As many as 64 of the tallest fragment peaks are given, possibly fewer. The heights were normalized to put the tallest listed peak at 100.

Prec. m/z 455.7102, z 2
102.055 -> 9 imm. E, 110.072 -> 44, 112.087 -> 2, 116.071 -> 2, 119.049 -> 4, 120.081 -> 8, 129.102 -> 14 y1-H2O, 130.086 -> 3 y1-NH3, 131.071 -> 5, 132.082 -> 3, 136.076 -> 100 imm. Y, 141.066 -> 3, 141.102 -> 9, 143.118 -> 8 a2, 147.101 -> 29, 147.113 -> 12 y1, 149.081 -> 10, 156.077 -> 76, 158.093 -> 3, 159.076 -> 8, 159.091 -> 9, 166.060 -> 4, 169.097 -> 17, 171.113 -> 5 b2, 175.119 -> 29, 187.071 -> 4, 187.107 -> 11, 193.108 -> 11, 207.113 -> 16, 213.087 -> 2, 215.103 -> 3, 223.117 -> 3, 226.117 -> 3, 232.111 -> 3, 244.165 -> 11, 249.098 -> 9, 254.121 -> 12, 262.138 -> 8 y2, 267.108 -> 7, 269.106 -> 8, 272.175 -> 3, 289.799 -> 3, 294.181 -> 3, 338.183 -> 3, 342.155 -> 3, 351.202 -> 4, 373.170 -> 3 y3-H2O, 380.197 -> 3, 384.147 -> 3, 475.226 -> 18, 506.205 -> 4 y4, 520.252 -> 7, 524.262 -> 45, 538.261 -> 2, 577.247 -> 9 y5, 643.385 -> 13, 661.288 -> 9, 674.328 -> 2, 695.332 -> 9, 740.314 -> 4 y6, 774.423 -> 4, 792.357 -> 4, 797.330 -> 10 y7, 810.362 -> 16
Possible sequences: {"LGYADEDK": "fairly confident"}
Modifications: none | Chemical formula: C39H59N9O16 | Calculated mass: 909.4080 Da | Error: -2.3 ppm | Share of listed intensity explained: 26% | Backbone bonds with an ion: 6 of 7 | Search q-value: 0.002 | Measured neutral mass: 909.406 Da | Residues whose order the peaks leave open: D5-E6

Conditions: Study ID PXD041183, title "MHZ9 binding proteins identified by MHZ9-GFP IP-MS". This sample is of Oryza sativa origin. Seedlings treated with ethylene, proteins extracted in NP-40 IP buffer, GFP-Trap bead immunoprecipitation, elution in SDS loading buffer; LC-MS/MS on a Q Exactive. Sample conditions: material: etiolated seedlings; treatment: ethylene; dose: 10 μL/L; time: 8 h ethylene, 2-day-old seedlings; extract: GFP-Trap immunoprecipitation. The peptides come from proteins digested with trypsin. Measured on Q Exactive.